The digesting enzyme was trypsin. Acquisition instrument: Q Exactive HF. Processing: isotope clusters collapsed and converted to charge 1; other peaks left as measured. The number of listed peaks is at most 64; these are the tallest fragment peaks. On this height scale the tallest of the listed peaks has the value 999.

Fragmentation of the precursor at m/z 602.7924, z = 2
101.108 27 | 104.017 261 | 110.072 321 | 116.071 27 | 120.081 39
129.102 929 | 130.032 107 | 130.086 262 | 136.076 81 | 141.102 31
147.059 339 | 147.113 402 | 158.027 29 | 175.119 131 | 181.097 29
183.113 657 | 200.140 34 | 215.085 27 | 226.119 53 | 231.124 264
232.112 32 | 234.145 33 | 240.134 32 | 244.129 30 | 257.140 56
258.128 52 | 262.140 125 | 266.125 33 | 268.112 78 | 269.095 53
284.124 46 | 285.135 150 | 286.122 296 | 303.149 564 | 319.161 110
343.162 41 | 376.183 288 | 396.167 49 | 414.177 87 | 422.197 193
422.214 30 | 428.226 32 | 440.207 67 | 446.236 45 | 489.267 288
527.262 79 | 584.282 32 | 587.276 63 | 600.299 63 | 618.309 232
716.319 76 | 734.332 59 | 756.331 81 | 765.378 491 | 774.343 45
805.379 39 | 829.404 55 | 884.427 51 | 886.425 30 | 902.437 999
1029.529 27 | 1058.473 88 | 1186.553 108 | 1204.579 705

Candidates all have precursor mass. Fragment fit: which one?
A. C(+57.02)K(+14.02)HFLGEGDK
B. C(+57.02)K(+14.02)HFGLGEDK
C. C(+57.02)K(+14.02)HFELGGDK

C

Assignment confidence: 90%
Fragment assignments: {"101.11": "K immonium", "110.07": "H immonium", "120.08": "F immonium", "129.10": "y1-H2O", "130.09": "y1-NH3", "147.11": "y1", "244.13": "y2-H2O", "262.14": "y2", "285.14": "b2-H2O", "286.12": "b2-NH3", "303.15": "b2", "319.16": "y3", "343.16": "int(LGGD)", "376.18": "y4", "396.17": "int(HFE-H2O)", "414.18": "int(HFE)", "422.20": "b3-H2O", "440.21": "b3", "489.27": "y5", "527.26": "int(HFEL)", "587.28": "b4", "600.30": "y6-H2O", "618.31": "y6", "716.32": "b5", "765.38": "y7", "829.40": "b6", "884.43": "y8-H2O", "886.43": "b7", "902.44": "y8", "1058.47": "b9", "1204.58": "p"}